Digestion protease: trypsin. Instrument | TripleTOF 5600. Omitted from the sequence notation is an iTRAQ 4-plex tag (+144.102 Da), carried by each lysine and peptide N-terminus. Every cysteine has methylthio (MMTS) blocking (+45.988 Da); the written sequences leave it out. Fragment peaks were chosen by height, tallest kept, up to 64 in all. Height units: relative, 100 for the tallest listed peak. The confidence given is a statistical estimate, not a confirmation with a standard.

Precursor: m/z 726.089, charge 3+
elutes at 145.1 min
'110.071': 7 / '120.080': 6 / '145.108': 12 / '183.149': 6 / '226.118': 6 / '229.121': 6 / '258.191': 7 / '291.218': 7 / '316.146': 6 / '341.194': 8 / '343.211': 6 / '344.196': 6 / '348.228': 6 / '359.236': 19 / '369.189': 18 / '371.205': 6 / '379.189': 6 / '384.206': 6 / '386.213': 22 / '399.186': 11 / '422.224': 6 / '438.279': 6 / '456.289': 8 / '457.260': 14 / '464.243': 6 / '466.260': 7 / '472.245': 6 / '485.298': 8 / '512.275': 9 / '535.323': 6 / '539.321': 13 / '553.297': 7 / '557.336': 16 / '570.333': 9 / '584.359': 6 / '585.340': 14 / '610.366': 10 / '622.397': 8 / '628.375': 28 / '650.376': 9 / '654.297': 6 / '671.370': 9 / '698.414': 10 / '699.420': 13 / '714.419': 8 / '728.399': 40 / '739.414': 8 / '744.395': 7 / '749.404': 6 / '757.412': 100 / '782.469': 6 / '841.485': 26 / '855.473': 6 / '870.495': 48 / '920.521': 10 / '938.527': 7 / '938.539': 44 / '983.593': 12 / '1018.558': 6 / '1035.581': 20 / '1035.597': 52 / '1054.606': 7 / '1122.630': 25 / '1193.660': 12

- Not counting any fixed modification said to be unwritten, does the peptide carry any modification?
  Nope.

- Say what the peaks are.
  386.21 [y4]; 457.26 [y5]; 570.33 [y6]; 671.37 [y7]; 728.40 [y8]; 841.49 [y9]; 938.54 [y10]; 1035.60 [y11]; 1122.63 [y12]; 1193.66 [y13]; 258.19 [b1]; 359.24 [b2]; 456.29 [b3]; 557.34 [b4]; 628.38 [b5]; 757.41 [b6]; 870.50 [b7]; 983.59 [b8]; 1054.61 [b9]; 369.19 [y4-NH3]; 920.52 [y10-H2O]; 1018.56 [y11-NH3]; 553.30 [y12-NH3^2]; 438.28 [b3-H2O]; 539.32 [b4-H2O]; 610.37 [b5-H2O]; 739.41 [b6-H2O]; 226.12 [APG internal]; 399.19 [PTAE internal]; 466.26 [PPLGT internal]; 145.11 [tag ion]

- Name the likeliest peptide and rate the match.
  LTPTAELLASPPLGTLAPGGR
Chance of being right: 0.99
Also possible: n/a

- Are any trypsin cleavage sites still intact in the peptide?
  It has none.

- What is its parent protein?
  Molecular chaperone (DN052_12760, A0A2W1KM33), residues 79 to 99.